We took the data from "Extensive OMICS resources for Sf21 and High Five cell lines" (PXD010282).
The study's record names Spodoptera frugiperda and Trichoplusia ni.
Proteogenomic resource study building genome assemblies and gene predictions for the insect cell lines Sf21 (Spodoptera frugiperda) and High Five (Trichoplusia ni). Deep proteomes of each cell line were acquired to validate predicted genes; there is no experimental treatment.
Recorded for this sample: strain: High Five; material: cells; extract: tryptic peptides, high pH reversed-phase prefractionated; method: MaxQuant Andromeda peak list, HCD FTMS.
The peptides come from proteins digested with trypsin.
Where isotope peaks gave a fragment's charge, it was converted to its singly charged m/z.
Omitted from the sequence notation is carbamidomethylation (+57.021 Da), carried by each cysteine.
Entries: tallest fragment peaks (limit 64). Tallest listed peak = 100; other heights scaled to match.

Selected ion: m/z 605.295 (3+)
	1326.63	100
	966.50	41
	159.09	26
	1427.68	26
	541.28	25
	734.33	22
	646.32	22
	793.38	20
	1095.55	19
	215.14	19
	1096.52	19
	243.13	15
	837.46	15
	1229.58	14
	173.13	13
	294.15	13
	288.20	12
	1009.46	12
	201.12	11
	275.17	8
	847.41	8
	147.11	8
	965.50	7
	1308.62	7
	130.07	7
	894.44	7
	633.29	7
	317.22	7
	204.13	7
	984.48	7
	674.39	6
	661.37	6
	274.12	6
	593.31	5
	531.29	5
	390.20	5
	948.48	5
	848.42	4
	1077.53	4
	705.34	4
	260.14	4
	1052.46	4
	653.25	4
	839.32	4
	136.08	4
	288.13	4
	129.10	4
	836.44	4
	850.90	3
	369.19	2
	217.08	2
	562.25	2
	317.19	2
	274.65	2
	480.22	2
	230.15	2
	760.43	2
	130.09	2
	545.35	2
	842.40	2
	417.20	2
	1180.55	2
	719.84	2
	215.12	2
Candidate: LSWTPSGTHITAGDDAGK 99%
Modified residues: none | Share of listed intensity explained: 50% | Cleavages seen: 13 of 17 | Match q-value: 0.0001 | Protein: Cytoplasmic dynein 1 intermediate chain isoform X1 (LOC113501446, A0A7E5WDY2) | Residues: 610-627 | Taxon: Trichoplusia ni | Measured neutral mass: 1812.863 Da
Fragment assignments:
mz,ion
129.10,y1-H2O
130.09,y1-NH3
147.11,y1
159.09,imm W
173.13,a2
201.12,b2
204.13,y2
215.14,int. IT
260.14,int. WT-CO
274.12,int. SW
275.17,y3
288.13,int. WT
369.19,b3-H2O
390.20,y4
480.22,int. PSGTH
562.25,y6
593.31,int. PSGTHI
633.29,y7
705.34,y15-H2O++
734.33,y8
850.90,y17++
984.48,y10
1229.58,y13
1308.62,y14-H2O
1326.63,y14
1427.68,y15